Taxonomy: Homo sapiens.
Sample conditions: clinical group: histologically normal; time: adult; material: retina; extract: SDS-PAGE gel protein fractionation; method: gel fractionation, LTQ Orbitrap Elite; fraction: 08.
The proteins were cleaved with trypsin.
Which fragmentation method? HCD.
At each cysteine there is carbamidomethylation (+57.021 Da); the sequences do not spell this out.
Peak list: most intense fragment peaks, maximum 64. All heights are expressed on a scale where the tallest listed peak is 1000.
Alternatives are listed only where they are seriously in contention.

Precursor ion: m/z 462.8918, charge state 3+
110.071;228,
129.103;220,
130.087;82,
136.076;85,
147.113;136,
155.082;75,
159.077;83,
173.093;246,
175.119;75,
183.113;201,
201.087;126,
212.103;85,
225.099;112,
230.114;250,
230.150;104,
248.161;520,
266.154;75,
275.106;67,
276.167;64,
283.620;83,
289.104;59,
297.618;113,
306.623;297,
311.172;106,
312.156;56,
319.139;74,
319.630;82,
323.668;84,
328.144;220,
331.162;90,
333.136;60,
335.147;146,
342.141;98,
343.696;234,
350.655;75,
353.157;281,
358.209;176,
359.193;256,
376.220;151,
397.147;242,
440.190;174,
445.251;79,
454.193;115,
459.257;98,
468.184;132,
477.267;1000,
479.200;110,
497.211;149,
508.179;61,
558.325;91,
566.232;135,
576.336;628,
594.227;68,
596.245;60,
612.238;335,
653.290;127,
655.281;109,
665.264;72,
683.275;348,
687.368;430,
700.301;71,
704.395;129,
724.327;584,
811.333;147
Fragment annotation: 110.07 = immonium H; 129.10 = y1-H2O; 130.09 = y1-NH3; 147.11 = y1; 212.10 = internal-TQ-H2O; 225.10 = internal-HS; 230.11 = internal-TQ; 230.15 = y2-H2O; 248.16 = y2; 297.62 = b6-H2O^2; 306.62 = b6^2; 331.16 = internal-TQT; 333.14 = b7-H2O^2; 335.15 = b3-H2O; 342.14 = b7^2; 343.70 = y6-H2O^2; 353.16 = b3; 358.21 = y3-H2O; 359.19 = y3-NH3; 376.22 = y3; 397.15 = internal-HSGN(+0.98); 440.19 = b4; 459.26 = y4-H2O; 477.27 = y4; 479.20 = b5-H2O; 497.21 = b5; 558.33 = y5-H2O; 576.34 = y5; 594.23 = b6-H2O; 612.24 = b6; 655.28 = a7; 665.26 = b7-H2O; 683.28 = b7; 687.37 = y6-NH3; 704.40 = y6; 811.33 = b8
Top hit: SQHSGN(+0.98)AQVTQTK - very high, 99%
PTMs: deamidation on N6
Formula: C55H91N19O23
Calculated monoisotopic mass: 1385.6535 Da
Share of listed intensity explained: 70%
From protein: ATP-dependent RNA helicase DDX1 (DDX1, Q92499)